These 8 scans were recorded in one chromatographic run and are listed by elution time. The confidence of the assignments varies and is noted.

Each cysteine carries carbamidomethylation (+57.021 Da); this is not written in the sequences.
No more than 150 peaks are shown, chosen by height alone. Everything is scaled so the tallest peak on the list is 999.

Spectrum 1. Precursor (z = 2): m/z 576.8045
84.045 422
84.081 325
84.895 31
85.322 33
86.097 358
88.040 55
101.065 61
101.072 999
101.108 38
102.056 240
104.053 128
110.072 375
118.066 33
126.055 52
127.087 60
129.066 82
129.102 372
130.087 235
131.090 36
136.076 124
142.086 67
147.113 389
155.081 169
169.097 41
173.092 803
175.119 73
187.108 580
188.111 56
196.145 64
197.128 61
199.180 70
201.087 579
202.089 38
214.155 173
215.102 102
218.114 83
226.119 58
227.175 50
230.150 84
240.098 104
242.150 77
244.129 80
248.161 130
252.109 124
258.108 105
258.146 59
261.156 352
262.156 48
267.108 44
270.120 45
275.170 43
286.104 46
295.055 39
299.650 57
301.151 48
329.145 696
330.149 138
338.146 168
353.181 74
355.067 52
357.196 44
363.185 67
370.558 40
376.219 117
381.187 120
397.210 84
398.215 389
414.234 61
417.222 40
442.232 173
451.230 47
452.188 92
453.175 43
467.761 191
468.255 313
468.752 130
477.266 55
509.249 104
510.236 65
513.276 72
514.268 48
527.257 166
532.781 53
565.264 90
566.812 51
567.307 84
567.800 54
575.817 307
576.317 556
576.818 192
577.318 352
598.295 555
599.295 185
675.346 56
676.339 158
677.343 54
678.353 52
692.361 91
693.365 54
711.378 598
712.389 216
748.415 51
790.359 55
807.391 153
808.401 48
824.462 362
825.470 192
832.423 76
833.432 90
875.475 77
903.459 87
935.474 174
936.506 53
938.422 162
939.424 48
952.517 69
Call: AEQLLAEHNK (confidence 99%)
Modified residues: none
Mass error: +0.8 ppm
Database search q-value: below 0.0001
Peak annotations: immonium E-H2O (84.05) | immonium K-NH3 (84.08) | immonium L/I (86.10) | immonium Q (101.07) | immonium K (101.11) | immonium E (102.06) | immonium H (110.07) | y1-H2O (129.10) | y1-NH3 (130.09) | y1-NH3 13C (131.09) | y1 (147.11) | a2 (173.09) | LL-CO internal (199.18) | b2 (201.09) | b2 13C (202.09) | QL-CO internal (214.16) | LL internal (227.18) | EQ-H2O internal (240.10) | QL internal (242.15) | y2-NH3 (244.13) | HN internal (252.11) | EQ internal (258.11) | y2 (261.16) | EH internal (267.11) | y5^2 (299.65) | a3 (301.15) | b3 (329.15) | b3 13C (330.15) | AEH internal (338.15) | y3-NH3 (381.19) | y3 (398.22) | a4 (414.23) | b4 (442.23) | LAEH internal (451.23) | AEHN internal (452.19) | y8-H2O^2 (467.76) | y8-NH3^2 (468.26) | y4-H2O (509.25) | y4-NH3 (510.24) | y4 (527.26) | p-H2O^2 (567.80) | y5 (598.30) | y5 13C (599.30) | y6 (711.38) | y7 (824.46) | y7 13C (825.47) | y8 (952.52)

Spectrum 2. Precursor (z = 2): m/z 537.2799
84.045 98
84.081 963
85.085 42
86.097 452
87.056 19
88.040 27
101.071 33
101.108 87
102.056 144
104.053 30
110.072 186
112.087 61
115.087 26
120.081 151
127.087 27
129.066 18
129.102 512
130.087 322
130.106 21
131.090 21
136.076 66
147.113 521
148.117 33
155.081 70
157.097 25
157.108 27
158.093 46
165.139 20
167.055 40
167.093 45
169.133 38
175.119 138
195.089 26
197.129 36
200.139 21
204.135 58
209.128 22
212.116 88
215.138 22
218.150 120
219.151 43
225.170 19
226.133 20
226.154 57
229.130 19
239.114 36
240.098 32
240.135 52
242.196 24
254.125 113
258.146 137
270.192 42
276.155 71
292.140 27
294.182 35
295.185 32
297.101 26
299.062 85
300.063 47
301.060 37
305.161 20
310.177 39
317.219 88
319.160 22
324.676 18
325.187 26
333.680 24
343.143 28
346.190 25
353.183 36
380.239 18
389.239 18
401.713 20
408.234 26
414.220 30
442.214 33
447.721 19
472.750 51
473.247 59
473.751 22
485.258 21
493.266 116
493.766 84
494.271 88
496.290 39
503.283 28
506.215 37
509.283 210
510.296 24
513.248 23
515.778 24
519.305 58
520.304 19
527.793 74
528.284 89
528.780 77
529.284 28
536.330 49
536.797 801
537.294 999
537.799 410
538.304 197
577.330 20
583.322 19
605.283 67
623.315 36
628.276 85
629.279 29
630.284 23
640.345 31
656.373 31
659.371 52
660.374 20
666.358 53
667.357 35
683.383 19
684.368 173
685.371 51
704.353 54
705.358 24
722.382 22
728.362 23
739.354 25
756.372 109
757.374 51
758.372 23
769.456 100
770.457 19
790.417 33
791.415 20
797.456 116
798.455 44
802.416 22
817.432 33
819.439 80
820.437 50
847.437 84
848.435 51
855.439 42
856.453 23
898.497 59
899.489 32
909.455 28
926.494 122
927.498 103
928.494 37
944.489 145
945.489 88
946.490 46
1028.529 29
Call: QQIVVCNGR (confidence 90%)
Modified residues: only the fixed ones
Mass error: +0.5 ppm
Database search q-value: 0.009
Peak annotations: immonium Q-NH3 (84.05) | immonium L/I (86.10) | immonium N (87.06) | a1 (101.07) | immonium R-NH3 (112.09) | y1-H2O (157.11) | y1-NH3 (158.09) | y1 (175.12) | a2 (229.13) | b2-H2O (239.11) | b2-NH3 (240.10) | y3 (346.19) | b3-NH3 (353.18) | y8^2 (473.25) | y8^2 13C (473.75) | y4 (506.22) | p-H2O^2 (528.28) | p-H2O^2 13C (528.78) | p-H2O^2 13C2 (529.28) | y5 (605.28) | y6 (704.35) | y6 13C (705.36) | y7 (817.43)

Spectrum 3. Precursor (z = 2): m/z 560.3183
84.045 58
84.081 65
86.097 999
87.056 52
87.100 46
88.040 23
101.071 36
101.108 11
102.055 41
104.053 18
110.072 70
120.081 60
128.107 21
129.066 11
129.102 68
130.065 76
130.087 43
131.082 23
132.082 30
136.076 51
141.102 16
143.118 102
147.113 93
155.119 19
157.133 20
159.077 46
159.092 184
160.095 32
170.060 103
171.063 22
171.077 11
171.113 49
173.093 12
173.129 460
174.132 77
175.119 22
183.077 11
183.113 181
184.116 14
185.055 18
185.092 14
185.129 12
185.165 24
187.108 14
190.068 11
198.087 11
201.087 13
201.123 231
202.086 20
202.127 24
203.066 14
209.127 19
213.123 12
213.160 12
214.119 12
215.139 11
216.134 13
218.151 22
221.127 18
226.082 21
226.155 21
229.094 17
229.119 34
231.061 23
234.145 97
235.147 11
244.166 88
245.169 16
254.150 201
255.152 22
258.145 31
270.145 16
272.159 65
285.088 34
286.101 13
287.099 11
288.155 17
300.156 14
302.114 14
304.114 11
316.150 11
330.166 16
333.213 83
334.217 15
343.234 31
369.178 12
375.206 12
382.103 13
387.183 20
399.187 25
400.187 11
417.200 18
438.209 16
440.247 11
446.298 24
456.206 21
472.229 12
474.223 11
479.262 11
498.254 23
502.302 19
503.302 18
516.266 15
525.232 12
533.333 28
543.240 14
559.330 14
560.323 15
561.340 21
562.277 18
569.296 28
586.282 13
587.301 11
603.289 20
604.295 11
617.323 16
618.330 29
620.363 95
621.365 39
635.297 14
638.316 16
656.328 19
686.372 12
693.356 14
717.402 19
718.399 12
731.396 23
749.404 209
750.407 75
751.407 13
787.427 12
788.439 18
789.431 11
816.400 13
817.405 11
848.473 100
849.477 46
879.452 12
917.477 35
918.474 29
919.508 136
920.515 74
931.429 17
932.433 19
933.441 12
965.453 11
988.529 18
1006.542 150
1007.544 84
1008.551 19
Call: ISAVESSIVSK (confidence 99%)
Modified residues: none
Mass error: +3.3 ppm
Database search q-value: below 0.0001
Peak annotations: immonium E-H2O (84.05) | immonium K-NH3 (84.08) | immonium L/I (86.10) | immonium L/I 13C (87.10) | immonium K (101.11) | immonium E (102.06) | y1-H2O (129.10) | y1-NH3 (130.09) | SA-CO internal (131.08) | AV-CO internal (143.12) | y1 (147.11) | SA internal (159.08) | AV internal (171.11) | a2 (173.13) | a2 13C (174.13) | b2-H2O (183.11) | b2-H2O 13C (184.12) | IV-CO internal (185.17) | VS internal (187.11) | b2 (201.12) | b2 13C (202.13) | IV internal (213.16) | y2-H2O (216.13) | VE internal (229.12) | y2 (234.15) | y2 13C (235.15) | a3 (244.17) | a3 13C (245.17) | b3-H2O (254.15) | b3-H2O 13C (255.15) | SAV internal (258.15) | SSI-H2O internal (270.15) | b3 (272.16) | ESS-H2O internal (286.10) | SSI internal (288.16) | AVE internal (300.16) | ESS internal (304.11) | VES internal (316.15) | y3 (333.21) | y3 13C (334.22) | y7^2 (375.21) | ESSI internal (417.20) | y4 (446.30) | y5 (533.33) | b6-H2O (569.30) | b6 (587.30) | y6 (620.36) | y6 13C (621.37) | b7-H2O (656.33) | y7-H2O (731.40) | y7 (749.40) | y7 13C (750.41) | y7 13C2 (751.41) | b8 (787.43) | y8 (848.47) | y8 13C (849.48) | y9 (919.51) | y9 13C (920.52) | y10-H2O (988.53) | y10 (1006.54) | y10 13C (1007.54) | y10 13C2 (1008.55)

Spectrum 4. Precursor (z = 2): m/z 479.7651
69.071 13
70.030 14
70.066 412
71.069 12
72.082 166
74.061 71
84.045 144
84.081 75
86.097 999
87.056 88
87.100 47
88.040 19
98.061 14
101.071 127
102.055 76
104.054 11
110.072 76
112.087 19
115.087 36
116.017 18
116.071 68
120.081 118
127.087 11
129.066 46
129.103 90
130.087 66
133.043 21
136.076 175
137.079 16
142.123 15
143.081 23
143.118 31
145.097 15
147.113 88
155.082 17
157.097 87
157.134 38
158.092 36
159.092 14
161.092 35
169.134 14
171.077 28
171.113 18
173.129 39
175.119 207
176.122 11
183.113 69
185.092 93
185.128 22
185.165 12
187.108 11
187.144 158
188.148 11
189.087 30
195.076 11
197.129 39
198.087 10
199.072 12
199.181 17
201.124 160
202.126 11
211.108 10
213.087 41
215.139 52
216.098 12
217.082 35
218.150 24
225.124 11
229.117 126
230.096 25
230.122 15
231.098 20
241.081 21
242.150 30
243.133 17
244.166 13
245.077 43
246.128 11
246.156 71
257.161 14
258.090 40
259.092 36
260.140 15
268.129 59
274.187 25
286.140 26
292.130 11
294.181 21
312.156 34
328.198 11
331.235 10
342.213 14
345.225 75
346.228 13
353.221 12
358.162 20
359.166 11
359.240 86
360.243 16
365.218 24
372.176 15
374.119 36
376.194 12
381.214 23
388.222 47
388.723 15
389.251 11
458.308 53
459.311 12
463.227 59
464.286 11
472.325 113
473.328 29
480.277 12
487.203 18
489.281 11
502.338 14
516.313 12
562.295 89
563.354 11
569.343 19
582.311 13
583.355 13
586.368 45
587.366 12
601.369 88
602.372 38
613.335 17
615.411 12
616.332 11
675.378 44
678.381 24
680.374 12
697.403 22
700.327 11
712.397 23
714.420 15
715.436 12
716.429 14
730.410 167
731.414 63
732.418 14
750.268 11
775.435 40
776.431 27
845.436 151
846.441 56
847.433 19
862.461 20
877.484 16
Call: LDEEIIAR (confidence 99%)
Modified residues: none
Mass error: +2.6 ppm
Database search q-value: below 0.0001
Peak annotations: immonium E-H2O (84.05) | immonium L/I (86.10) | immonium L/I 13C (87.10) | immonium D (88.04) | immonium E (102.06) | immonium R-NH3 (112.09) | y1-NH3 (158.09) | y1 (175.12) | y1 13C (176.12) | a2 (201.12) | a2 13C (202.13) | b2-H2O (211.11) | b2 (229.12) | b2 13C (230.12) | y2 (246.16) | y3-NH3 (342.21) | b3 (358.16) | y3 (359.24) | y3 13C (360.24) | EEI internal (372.18) | DEE internal (374.12) | y4 (472.33) | y4 13C (473.33) | b4 (487.20) | y5-H2O (583.36) | y5 (601.37) | y5 13C (602.37) | y6-H2O (712.40) | y6 (730.41) | y6 13C (731.41) | y6 13C2 (732.42) | y7 (845.44) | y7 13C (846.44)
Looks chimeric with: STNPCYQQLAVR (3+), giving b2 (189.09) | y2 (274.19) | y3 (345.23) | y4 (458.31) | y5 (586.37) | y7 (877.48)

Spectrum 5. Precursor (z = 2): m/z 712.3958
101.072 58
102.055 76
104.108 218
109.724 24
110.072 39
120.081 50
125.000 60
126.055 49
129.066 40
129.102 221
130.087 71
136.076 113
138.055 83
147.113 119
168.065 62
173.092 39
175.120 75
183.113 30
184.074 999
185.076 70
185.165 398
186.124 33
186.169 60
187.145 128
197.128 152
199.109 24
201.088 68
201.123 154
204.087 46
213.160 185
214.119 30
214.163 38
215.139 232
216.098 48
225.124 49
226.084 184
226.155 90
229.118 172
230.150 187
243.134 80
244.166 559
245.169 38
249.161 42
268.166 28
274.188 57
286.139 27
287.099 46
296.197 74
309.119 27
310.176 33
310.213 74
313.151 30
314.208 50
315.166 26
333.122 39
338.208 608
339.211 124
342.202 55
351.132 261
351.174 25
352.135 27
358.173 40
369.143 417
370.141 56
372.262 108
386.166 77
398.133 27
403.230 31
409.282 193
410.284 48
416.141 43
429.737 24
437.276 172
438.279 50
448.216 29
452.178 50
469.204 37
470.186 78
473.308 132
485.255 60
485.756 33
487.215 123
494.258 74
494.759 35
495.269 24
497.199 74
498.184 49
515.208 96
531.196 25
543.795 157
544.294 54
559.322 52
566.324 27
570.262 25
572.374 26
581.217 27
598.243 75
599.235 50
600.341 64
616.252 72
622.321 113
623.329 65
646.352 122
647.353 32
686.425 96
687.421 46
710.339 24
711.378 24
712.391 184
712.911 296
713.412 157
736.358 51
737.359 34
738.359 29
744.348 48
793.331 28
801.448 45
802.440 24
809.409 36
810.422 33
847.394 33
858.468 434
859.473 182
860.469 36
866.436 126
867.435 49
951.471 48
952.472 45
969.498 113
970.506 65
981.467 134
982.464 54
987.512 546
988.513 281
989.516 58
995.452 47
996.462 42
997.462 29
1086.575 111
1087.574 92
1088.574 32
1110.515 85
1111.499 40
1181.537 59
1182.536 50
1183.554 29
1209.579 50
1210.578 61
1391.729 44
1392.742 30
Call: [Gln->pyro-Glu]-QILVEGDNVTKPK (confidence 99%)
Modified residues: cyclisation to pyroglutamate on the N-terminus
Mass error: +3.7 ppm
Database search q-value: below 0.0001
Peak annotations: immonium Q (101.07) | immonium E (102.06) | y1-H2O (129.10) | y1-NH3 (130.09) | y1 (147.11) | a2 (197.13) | b2 (225.12) | y2-H2O (226.16) | y2 (244.17) | y2 13C (245.17) | VEG internal (286.14) | GDN internal (287.10) | a3 (310.21) | NVT internal (315.17) | b3 (338.21) | b3 13C (339.21) | LVE internal (342.20) | y3 (372.26) | GDNV internal (386.17) | a4 (409.28) | a4 13C (410.28) | EGDN internal (416.14) | y8^2 (429.74) | b4 (437.28) | b4 13C (438.28) | y4 (473.31) | y9-H2O^2 (485.26) | y9-H2O^2 13C (485.76) | y9^2 (494.26) | y9^2 13C (494.76) | y10^2 (543.80) | y10^2 13C (544.29) | b5 (566.32) | y5 (572.37) | y11^2 (600.34) | y6 (686.43) | p^2 (712.39) | y7 (801.45) | y8 (858.47) | y8 13C (859.47) | y8 13C2 (860.47) | b9 (951.47) | b9 13C (952.47) | y9-H2O (969.50) | y9-H2O 13C (970.51) | y9 (987.51) | y9 13C (988.51) | y9 13C2 (989.52) | y10 (1086.58) | y10 13C (1087.57) | y10 13C2 (1088.57)

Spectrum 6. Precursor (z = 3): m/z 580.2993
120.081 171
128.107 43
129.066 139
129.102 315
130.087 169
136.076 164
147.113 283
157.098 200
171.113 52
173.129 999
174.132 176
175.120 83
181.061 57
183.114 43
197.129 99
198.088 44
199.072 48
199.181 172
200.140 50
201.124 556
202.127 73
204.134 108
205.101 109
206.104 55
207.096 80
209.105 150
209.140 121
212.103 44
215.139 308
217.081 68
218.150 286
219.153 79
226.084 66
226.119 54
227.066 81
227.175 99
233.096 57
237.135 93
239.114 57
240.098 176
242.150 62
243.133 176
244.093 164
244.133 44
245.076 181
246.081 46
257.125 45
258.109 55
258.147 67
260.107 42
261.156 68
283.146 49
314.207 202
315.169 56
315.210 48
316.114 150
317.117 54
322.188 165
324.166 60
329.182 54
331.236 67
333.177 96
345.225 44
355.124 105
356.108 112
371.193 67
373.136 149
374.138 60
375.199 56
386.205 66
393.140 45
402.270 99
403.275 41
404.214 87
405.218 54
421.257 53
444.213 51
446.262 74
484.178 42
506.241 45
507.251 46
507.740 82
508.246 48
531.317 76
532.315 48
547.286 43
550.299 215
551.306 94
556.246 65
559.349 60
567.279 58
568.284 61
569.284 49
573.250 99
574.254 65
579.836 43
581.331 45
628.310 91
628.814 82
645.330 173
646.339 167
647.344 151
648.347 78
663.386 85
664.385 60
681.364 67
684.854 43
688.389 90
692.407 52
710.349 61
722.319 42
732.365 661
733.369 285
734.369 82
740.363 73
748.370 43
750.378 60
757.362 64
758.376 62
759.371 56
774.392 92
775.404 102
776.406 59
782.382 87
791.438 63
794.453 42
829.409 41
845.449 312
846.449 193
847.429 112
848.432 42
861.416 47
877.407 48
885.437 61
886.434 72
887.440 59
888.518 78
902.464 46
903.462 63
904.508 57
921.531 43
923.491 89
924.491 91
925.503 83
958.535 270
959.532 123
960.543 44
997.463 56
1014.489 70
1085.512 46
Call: LEQLGLAHEEIMNNK (confidence 90%)
Modified residues: none
Mass error: +2.4 ppm
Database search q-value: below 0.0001
Peak annotations: y1-H2O (129.10) | y1-NH3 (130.09) | y1 (147.11) | a2 (215.14) | b2 (243.13) | y2 (261.16) | b3 (371.19) | y3 (375.20) | y4 (506.24) | y8^2 (507.74) | y8^2 13C (508.25) | y11^2 (628.31) | y11^2 13C (628.81) | y12^2 (684.85) | y13-NH3^2 (740.36) | y6 (748.37) | b8-NH3 (845.45) | b8-NH3 13C (846.45) | y7 (877.41) | y9 (1085.51)
Looks chimeric with: VSHVSTGGGASLELLEGK (3+), giving y2 (204.13) | b3 (324.17) | y3 (333.18) | y4 (446.26) | y5 (559.35) | y6 (688.39) | b9 (782.38)

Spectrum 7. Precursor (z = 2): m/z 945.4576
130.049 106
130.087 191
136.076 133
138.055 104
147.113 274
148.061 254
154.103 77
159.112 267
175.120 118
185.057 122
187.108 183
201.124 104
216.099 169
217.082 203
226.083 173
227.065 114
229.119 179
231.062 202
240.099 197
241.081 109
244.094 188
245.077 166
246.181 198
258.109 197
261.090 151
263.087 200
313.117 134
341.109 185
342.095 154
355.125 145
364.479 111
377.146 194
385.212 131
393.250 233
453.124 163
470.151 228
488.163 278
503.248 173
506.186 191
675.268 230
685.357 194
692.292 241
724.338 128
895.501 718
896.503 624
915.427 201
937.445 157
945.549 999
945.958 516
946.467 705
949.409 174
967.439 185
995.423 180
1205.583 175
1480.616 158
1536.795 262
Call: LDTNGDNQHPIYEFVK (confidence 90%)
Modified residues: none
Mass error: +2.7 ppm
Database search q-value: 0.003
Peak annotations: y1-NH3 (130.09) | immonium Y (136.08) | y1 (147.11) | a2 (201.12) | b2 (229.12) | y2 (246.18) | y3 (393.25) | PIYE internal (503.25) | y5 (685.36) | y7 (895.50) | y7 13C (896.50) | b9 (995.42)

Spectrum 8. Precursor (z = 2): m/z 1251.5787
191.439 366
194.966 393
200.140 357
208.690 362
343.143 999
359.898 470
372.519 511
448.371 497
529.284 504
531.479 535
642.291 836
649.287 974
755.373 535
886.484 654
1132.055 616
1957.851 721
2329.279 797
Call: DIEQYYSTQIDEMPMNIADII (confidence 60%)
Peak annotations: b5 (649.29) | y8 (886.48)

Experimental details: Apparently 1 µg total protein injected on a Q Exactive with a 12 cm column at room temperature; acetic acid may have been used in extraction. Enzymatic digestion was performed using trypsin. The fragments were produced by HCD.